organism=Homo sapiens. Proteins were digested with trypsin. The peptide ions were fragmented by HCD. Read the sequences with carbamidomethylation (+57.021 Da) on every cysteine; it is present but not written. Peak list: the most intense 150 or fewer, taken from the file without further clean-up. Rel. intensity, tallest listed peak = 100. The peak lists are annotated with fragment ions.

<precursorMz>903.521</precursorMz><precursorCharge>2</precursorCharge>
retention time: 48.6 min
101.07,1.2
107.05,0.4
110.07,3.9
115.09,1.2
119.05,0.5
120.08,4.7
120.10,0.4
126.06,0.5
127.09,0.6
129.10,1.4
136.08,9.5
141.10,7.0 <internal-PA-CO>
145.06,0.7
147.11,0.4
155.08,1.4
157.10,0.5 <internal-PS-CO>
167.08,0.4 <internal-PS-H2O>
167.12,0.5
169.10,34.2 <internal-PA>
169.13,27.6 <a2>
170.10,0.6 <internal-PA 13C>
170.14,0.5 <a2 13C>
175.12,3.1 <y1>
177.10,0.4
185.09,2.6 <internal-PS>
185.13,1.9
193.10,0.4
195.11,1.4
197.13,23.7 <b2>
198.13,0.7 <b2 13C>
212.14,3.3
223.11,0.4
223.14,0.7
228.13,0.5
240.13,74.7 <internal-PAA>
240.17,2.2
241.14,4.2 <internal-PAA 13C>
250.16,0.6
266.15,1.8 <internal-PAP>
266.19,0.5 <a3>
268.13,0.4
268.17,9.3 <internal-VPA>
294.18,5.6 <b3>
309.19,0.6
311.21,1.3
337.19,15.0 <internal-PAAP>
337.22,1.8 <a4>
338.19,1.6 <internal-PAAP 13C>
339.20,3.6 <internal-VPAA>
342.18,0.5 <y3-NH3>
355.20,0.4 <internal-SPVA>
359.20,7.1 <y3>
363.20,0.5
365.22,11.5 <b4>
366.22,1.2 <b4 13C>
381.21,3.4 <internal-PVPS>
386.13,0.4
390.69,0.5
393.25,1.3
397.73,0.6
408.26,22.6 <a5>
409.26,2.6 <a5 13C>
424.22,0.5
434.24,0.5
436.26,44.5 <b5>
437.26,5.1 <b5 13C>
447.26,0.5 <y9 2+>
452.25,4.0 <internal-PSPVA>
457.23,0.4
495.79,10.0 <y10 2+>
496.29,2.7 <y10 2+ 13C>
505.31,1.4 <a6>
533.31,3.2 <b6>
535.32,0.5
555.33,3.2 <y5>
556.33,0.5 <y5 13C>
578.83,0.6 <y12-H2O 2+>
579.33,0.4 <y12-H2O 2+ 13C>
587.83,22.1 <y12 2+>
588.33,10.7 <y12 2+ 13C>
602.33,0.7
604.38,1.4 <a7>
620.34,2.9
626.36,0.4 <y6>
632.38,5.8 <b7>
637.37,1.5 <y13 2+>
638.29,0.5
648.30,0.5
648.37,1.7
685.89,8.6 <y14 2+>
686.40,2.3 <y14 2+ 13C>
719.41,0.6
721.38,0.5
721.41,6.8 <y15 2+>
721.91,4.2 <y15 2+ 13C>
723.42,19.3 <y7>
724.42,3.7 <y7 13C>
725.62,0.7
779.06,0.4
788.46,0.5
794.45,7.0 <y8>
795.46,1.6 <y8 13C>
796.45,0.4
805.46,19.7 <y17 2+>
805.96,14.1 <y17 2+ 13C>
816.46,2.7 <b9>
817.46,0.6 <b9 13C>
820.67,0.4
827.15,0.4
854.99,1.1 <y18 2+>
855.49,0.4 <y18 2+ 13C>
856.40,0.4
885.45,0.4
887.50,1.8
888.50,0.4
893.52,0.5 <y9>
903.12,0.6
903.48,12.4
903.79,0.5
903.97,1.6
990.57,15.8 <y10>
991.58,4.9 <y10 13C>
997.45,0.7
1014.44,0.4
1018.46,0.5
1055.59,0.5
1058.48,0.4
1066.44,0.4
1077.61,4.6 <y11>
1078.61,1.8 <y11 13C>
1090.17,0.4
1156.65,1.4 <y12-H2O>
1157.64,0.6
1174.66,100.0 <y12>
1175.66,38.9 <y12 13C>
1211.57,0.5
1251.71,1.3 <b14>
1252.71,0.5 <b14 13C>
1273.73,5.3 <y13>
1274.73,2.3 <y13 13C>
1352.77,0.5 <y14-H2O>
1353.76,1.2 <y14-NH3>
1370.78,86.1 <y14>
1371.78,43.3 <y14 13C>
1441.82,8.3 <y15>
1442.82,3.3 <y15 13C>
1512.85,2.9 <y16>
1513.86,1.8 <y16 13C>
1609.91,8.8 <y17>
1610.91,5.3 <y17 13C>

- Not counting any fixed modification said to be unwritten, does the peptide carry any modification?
  Modifications to report: none.

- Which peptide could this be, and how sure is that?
  PVPAAPVPSPVAPAPVPSR - 99%